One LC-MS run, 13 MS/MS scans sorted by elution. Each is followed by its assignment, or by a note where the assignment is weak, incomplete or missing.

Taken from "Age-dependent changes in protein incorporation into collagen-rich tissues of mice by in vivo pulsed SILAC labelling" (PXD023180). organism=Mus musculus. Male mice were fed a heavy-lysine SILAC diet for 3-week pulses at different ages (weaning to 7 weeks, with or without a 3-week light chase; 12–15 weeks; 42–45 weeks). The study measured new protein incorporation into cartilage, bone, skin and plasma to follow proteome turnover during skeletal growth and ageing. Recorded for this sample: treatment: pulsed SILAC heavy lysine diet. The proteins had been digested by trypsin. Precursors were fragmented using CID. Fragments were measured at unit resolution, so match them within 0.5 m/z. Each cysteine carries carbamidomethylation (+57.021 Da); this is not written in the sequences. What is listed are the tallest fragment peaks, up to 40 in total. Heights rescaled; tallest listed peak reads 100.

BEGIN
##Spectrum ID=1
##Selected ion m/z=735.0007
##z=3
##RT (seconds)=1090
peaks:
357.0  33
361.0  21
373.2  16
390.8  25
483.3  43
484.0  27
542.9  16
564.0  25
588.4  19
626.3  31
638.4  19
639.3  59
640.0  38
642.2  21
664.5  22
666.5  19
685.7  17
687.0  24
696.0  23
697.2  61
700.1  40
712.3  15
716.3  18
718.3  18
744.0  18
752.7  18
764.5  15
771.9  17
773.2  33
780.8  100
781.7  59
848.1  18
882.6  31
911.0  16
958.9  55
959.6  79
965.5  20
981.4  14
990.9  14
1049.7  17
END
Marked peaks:
* 361.0 = y(3)
* 390.8 = y(7)++
* 483.3 = y(9)++
* 626.3 = y(5)
* 638.4 = y(12)-H2O++
* 642.2 = b(7)-NH3
* 687.0 = y(13)-H2O++
* 696.0 = y(13)++
* 712.3 = b(15)++
* 716.3 = b(8)
* 773.2 = y(15)++
* 958.9 = y(19)++
* 965.5 = y(9)
Possible identities:
* DGNP[Oxidation]GSDGPPGRDGQPGHKGER - 0.40
* something else - 0.60

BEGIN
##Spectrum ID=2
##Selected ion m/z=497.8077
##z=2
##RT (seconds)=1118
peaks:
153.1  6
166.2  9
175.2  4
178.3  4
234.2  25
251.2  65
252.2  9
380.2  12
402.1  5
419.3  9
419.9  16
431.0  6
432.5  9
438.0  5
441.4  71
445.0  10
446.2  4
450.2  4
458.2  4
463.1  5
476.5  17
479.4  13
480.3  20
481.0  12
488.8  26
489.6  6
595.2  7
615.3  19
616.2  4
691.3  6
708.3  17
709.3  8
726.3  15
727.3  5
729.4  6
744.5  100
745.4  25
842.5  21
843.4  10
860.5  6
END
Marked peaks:
* 153.1 = y(1)
* 251.2 = b(2)
* 380.2 = b(3)
* 432.5 = y(7)-H2O++
* 441.4 = y(7)++
* 463.1 = b(4)-H2O
* 488.8 = p-H2O++
* 595.2 = b(5)
* 615.3 = y(5)
* 616.2 = y(5) M+1
* 691.3 = b(6)-NH3
* 708.3 = b(6)
* 709.3 = b(6) M+1
* 744.5 = y(6)
* 745.4 = y(6) M+1
* 842.5 = b(7)
* 843.4 = b(7) M+1
Possible identities:
* IHETNLK[Label:13C(6)]K[Label:13C(6)] - 0.99
Calculated monoisotopic mass: 993.6010 Da | Order not shown by the fragments: T4-N5

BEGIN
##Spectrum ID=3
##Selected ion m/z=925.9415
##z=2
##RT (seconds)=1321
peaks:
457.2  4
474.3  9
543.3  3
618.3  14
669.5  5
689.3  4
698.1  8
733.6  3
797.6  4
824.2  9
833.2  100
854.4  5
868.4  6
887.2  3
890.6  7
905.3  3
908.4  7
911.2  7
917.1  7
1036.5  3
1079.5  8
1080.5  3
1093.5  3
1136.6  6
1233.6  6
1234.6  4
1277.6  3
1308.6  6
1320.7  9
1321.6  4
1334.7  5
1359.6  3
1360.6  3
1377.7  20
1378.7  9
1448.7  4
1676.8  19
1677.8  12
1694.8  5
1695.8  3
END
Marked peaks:
* 474.3 = y(4)
* 543.3 = y(5)-H2O
* 618.3 = y(6)
* 669.5 = y(14)++
* 698.1 = y(15)++
* 797.6 = y(18)++
* 824.2 = y(19)-H2O++
* 833.2 = y(19)++
* 854.4 = y(8)-NH3
* 905.3 = b(12)-H2O
* 917.1 = p-H2O++
* 1079.5 = y(11)-NH3
* 1080.5 = y(11)-NH3 M+1
* 1136.6 = y(12)-NH3
* 1233.6 = b(15)
* 1234.6 = b(15) M+1
* 1320.7 = y(14)-NH3
* 1321.6 = y(14)-NH3 M+1
* 1359.6 = b(17)-H2O
* 1377.7 = b(17)
* 1378.7 = b(17) M+1
* 1448.7 = y(16)-NH3
* 1676.8 = b(20)
* 1677.8 = b(20) M+1
Possible identities:
* GEAGAAGPSGPAGPRGSP[Oxidation]GER - 0.40
* something else - 0.60

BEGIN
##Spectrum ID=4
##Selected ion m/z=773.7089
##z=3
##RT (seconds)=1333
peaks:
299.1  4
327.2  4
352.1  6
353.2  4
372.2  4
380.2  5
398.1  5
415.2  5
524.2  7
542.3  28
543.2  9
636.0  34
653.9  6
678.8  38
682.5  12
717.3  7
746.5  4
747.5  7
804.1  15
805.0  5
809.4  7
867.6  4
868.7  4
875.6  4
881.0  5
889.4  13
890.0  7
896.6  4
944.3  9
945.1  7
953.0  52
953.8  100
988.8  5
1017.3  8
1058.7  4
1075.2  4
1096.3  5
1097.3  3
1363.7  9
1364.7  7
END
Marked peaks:
* 327.2 = b(4)-NH3
* 372.2 = y(4)
* 398.1 = b(5)-NH3
* 415.2 = b(5)
* 524.2 = y(6)-H2O
* 542.3 = y(6)
* 543.2 = y(6) M+1
* 636.0 = y(21)+++
* 653.9 = y(15)++
* 678.8 = y(23)+++
* 682.5 = b(23)+++
* 804.1 = y(18)++
* 889.4 = b(20)++
* 896.6 = y(20)++
* 944.3 = y(21)-H2O++ or y(21)-NH3++
* 953.0 = y(21)++
* 988.8 = y(22)++
* 1017.3 = y(23)++
* 1058.7 = b(24)++
Possible identities:
* GNDGAP[Oxidation]GKNGERGGP[Oxidation]GGPGLP[Oxidation]GPAGK - 0.30
* GNDGAP[Oxidation]GKNGERGGPGGP[Oxidation]GLP[Oxidation]GPAGK - 0.10
* something else - 0.60
Localization is not certain.

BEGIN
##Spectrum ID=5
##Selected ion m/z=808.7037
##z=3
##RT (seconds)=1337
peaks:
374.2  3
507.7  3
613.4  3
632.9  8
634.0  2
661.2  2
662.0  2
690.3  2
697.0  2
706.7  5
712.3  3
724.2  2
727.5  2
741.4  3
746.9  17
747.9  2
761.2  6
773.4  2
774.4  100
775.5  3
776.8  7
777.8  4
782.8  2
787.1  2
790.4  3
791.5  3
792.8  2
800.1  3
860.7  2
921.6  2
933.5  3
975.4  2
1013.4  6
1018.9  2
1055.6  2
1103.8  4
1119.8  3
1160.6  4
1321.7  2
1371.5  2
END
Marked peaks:
* 374.2 = y(4)
* 632.9 = y(14)++
* 706.7 = b(16)++
* 746.9 = y(25)+++
* 761.2 = y(17)++
* 975.4 = b(11)
* 1013.4 = y(11)
* 1119.8 = y(25)++
* 1160.6 = b(13)
* 1321.7 = y(15)
Possible identities:
* GEP[Oxidation]GPQGHAGAQGPPGPP[Oxidation]GNNGSP[Oxidation]GGK - 0.30
* something else - 0.70

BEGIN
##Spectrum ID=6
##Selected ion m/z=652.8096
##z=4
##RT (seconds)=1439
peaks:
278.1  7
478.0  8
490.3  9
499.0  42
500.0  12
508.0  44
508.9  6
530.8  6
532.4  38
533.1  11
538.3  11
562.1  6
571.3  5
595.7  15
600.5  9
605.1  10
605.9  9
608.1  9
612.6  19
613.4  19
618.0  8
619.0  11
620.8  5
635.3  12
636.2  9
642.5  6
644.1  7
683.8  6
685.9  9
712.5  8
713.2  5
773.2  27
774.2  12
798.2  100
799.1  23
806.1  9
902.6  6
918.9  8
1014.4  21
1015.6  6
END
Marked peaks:
* 508.0 = b(11)++
* 532.4 = y(18)+++
* 600.5 = y(13)++
* 612.6 = y(21)+++
* 713.2 = y(16)++
* 773.2 = b(8)
* 774.2 = b(8) M+1
* 798.2 = y(18)++
* 918.9 = y(21)++
* 1014.4 = b(11)
* 1015.6 = b(11) M+1
Possible identities:
* GDRGENGSP[Oxidation]GAP[Oxidation]GAPGHP[Oxidation]GPPGPVGPSGK - 0.10
* GDRGENGSP[Oxidation]GAP[Oxidation]GAPGHPGPP[Oxidation]GPVGPSGK - 0.10
* GDRGENGSP[Oxidation]GAPGAP[Oxidation]GHP[Oxidation]GPPGPVGPSGK - 0.05
* GDRGENGSP[Oxidation]GAPGAP[Oxidation]GHPGPP[Oxidation]GPVGPSGK - 0.05
* something else - 0.70
Localization is not certain.

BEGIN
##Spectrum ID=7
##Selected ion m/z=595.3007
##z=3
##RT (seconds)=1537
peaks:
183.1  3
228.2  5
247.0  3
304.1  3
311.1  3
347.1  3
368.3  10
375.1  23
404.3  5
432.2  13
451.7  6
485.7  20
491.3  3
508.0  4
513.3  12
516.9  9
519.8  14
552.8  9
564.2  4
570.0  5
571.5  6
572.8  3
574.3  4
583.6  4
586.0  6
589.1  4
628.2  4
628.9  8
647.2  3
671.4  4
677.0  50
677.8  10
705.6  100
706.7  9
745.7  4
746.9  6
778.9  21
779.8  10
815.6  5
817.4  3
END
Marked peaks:
* 228.2 = b(3)
* 375.1 = b(4)
* 432.2 = b(5)
* 485.7 = b(10)++
* 513.3 = y(5)
* 519.8 = y(16)+++
* 552.8 = y(17)+++
* 671.4 = y(7)
* 677.0 = y(14)++
* 705.6 = y(15)++
* 778.9 = y(16)++
Possible identities:
* AGVM[Oxidation]GPP[Oxidation]GNRGSTGPAGIR - 0.40
* something else - 0.60

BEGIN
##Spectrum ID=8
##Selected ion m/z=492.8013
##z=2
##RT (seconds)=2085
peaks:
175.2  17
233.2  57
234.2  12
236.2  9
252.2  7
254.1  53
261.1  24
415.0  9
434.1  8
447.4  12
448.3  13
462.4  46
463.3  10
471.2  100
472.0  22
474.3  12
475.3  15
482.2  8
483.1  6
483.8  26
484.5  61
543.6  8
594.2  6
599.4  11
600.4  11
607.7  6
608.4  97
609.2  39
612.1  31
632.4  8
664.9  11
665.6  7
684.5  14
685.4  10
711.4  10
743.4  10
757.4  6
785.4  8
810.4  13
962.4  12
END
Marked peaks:
* 175.2 = y(1)
* 474.3 = y(4)
* 483.8 = p-H2O++
* 594.2 = b(5)-H2O
* 612.1 = b(5)
* 684.5 = y(6)
* 711.4 = b(6)
* 785.4 = y(7)
* 810.4 = b(7)
Possible identities:
* [Carbamyl]-RTPITVVR - 0.65
* something else - 0.35

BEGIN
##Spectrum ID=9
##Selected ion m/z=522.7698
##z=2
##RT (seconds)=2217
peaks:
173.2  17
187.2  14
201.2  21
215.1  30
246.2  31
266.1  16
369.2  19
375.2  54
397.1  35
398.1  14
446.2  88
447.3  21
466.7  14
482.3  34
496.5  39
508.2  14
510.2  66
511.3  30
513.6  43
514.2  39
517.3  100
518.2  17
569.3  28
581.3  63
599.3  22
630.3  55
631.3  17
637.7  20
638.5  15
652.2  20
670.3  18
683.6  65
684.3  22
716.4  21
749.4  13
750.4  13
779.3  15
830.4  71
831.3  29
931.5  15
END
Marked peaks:
* 246.2 = y(2)
* 375.2 = y(3)
* 397.1 = b(4)-H2O
* 446.2 = y(4)
* 447.3 = y(4) M+1
* 513.6 = p-H2O++
* 517.3 = y(5)
* 518.2 = y(5) M+1
* 581.3 = b(6)-H2O
* 599.3 = b(6)
* 630.3 = y(6)
* 631.3 = y(6) M+1
* 652.2 = b(7)-H2O
* 670.3 = b(7)
Possible identities:
* EGDLLAAQ[Deamidated]AR - 0.99
Calculated monoisotopic mass: 1043.5247 Da | Order not shown by the fragments: E1-L4, A9-R10

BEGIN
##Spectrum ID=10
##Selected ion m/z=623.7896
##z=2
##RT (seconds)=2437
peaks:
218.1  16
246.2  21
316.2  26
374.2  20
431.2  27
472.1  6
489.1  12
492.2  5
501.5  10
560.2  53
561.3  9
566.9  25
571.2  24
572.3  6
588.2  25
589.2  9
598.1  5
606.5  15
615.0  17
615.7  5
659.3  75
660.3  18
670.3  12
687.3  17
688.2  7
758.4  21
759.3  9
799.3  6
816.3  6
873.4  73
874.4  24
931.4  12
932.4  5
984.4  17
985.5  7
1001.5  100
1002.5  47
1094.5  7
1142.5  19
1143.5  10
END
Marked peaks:
* 218.1 = a(2)
* 246.2 = b(2)
* 316.2 = y(2)
* 374.2 = b(3)
* 431.2 = y(3)
* 472.1 = b(4)-NH3
* 489.1 = b(4)
* 492.2 = y(8)-H2O++
* 501.5 = y(8)++
* 560.2 = y(4)
* 561.3 = y(4) M+1
* 566.9 = y(9)++
* 571.2 = b(5)-NH3
* 572.3 = b(5)-NH3 M+1
* 588.2 = b(5)
* 589.2 = b(5) M+1
* 615.0 = p-H2O++
* 615.7 = p-NH3++
* 659.3 = y(5)
* 660.3 = y(5) M+1
* 670.3 = b(6)-NH3
* 687.3 = b(6)
* 688.2 = b(6) M+1
* 758.4 = y(6)
* 759.3 = y(6) M+1
* 799.3 = b(7)-NH3
* 816.3 = b(7)
* 873.4 = y(7)
* 874.4 = y(7) M+1
* 931.4 = b(8)
* 932.4 = b(8) M+1
* 984.4 = y(8)-NH3
* 985.5 = y(8)-NH3 M+1
* 1001.5 = y(8)
* 1002.5 = y(8) M+1
* 1094.5 = b(9)
Possible identities:
* NMQDVVEDYK[Label:13C(6)] - 0.99
Calculated monoisotopic mass: 1245.5643 Da | Order not shown by the fragments: none

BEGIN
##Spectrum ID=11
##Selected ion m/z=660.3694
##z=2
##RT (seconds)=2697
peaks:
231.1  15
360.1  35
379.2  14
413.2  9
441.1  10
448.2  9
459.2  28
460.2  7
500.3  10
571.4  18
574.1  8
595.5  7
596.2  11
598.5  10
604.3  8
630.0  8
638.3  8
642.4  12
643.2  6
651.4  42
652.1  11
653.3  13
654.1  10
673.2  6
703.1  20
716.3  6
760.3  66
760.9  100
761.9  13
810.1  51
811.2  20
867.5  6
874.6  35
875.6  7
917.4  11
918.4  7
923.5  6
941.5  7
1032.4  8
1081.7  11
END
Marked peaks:
* 379.2 = y(3)
* 651.4 = p-H2O++
* 867.5 = y(7)
* 923.5 = b(8)-H2O
* 941.5 = b(8)
* 1081.7 = y(9)
Possible identities:
* HTTIFEVLPEK[Label:13C(6)] - 0.30
* something else - 0.70

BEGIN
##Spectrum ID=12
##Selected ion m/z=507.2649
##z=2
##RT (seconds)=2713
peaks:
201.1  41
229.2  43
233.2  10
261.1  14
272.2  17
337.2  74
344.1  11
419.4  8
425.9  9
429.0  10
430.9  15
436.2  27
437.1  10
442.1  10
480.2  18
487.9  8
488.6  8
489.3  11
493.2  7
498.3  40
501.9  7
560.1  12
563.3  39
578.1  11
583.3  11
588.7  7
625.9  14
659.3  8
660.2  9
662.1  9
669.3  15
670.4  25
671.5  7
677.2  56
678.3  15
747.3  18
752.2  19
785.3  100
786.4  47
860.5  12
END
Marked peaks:
* 201.1 = a(2)
* 229.2 = b(2)
* 337.2 = y(3)
* 344.1 = b(3)
* 436.2 = y(4)
* 437.1 = y(4) M+1
* 498.3 = p-H2O++
* 560.1 = b(5)-H2O
* 578.1 = b(5)
* 583.3 = y(5)
* 659.3 = b(6)-H2O
* 670.4 = y(6)
* 671.5 = y(6) M+1
* 677.2 = b(6)
* 678.3 = b(6) M+1
* 785.3 = y(7)
* 786.4 = y(7) M+1
Possible identities:
* DIDSFVPSK[Label:13C(6)] - 0.99
Calculated monoisotopic mass: 1012.5173 Da | Order not shown by the fragments: D1-I2, P7-K9

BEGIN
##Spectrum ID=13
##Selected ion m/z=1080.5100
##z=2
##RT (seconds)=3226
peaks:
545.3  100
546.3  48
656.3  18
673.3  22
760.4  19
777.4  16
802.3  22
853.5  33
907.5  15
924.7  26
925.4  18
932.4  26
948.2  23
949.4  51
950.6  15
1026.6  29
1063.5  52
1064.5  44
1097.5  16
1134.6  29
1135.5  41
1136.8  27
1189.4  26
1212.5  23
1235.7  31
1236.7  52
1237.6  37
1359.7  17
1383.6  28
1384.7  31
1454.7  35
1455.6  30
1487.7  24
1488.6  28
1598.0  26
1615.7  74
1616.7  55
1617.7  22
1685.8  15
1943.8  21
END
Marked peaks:
* 545.3 = y(5)
* 546.3 = y(5) M+1
* 656.3 = y(6)-NH3
* 673.3 = y(6)
* 760.4 = b(7)-NH3
* 777.4 = b(7)
* 802.3 = y(7)
* 907.5 = b(8)-NH3
* 932.4 = y(8)-NH3
* 949.4 = y(8)
* 950.6 = y(8) M+1
* 1135.5 = y(10)
* 1236.7 = y(11)
* 1237.6 = y(11) M+1
* 1383.6 = y(12)
* 1384.7 = y(12) M+1
* 1454.7 = y(13)
* 1455.6 = y(13) M+1
* 1487.7 = b(13)
* 1488.6 = b(13) M+1
* 1615.7 = b(14)
* 1616.7 = b(14) M+1
Possible identities:
* ALYQTEAFTADFQ[Deamidated]QPTEAK - 0.40
* something else - 0.60